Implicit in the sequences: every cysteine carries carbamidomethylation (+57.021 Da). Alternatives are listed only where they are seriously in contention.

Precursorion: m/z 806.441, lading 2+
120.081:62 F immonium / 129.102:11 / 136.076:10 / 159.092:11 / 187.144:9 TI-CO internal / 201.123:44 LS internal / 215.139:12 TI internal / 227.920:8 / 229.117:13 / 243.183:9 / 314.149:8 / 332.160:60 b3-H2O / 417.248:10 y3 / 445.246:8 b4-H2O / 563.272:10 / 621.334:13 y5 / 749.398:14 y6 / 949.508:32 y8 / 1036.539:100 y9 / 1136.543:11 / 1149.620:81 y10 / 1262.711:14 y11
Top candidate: FTTILSSLQGFLER (0.99)
Monoisotopic mass: 1610.8668 Da
Matched intensity: 84%
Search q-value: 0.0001
Observed mass: 1610.867 Da

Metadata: Proteolytic enzyme: trypsin. The spectra were recorded on Q Exactive Plus.